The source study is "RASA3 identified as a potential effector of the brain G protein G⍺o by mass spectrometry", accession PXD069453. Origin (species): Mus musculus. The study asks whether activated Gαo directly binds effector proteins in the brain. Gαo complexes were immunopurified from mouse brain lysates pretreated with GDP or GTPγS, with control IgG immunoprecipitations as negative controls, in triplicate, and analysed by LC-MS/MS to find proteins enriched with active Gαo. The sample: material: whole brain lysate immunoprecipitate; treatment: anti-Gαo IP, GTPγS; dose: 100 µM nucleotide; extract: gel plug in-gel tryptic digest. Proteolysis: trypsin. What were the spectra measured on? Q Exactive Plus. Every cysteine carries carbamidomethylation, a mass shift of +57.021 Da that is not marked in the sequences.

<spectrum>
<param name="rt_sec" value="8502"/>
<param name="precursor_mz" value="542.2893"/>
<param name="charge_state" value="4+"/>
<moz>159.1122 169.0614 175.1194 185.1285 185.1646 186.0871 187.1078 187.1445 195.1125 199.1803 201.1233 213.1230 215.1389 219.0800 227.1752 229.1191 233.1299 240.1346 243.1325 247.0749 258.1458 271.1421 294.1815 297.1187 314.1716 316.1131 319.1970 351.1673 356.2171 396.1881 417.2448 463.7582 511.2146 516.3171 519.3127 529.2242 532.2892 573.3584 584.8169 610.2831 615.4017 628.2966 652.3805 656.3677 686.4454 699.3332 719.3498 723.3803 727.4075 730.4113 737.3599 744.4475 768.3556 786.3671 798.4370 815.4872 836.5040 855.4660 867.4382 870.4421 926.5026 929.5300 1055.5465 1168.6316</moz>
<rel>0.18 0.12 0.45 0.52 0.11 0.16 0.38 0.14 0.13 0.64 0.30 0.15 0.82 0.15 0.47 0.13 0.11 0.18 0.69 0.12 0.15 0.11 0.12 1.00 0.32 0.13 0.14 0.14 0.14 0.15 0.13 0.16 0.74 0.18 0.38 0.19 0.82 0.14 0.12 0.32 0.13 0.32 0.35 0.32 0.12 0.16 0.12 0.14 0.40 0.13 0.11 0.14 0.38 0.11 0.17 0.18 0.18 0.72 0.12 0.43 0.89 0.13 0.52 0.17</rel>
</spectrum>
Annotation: internal SV-28 (159.1122) | b2-18 (169.0614) | internal LA (185.1285) | internal GQ (186.0871) | internal SV (187.1078) | internal LL-28 (199.1803) | internal SL (201.1233) | internal LE-28 (215.1389) | internal LL (227.1752) | internal VAS-18 (240.1346) | internal LE (243.1325) | internal VAS (258.1458) | internal AGAA (271.1421) | b3-18 (297.1187) | internal VDV (314.1716) | y3 (319.1970) | internal LLE (356.2171) | b4-18 (396.1881) | y10^2+ (463.7582) | b5-18 (511.2146) | y5 (519.3127) | b5 (529.2242) | y12^2+ (584.8169) | b6-18 (610.2831) | b6 (628.2966) | y6 (656.3677) | b7 (699.3332) | y7 (727.4075) | b8-18 (768.3556) | b8 (786.3671) | y8 (798.4370) | y9 (855.4660) | y10 (926.5026) | y11 (1055.5465) | y12 (1168.6316)
Hits:
#1 EGQVDVASVLLEAGAAHSLATK (0.99)
Mods: none; Elemental formula: C93H156N26O33; Calculated mass: 2165.1328 Da; Mass error: -2.2 ppm; Matched intensity: 70%; Bonds covered: 13 of 21; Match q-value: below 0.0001; Protein: Ankyrin-2 (Ank2, Q8C8R3); Protein positions: 540-561; Neutral mass: 2165.128 Da; Order taken from the database: E1-D5, V9-L10, S18-L19, A20-K22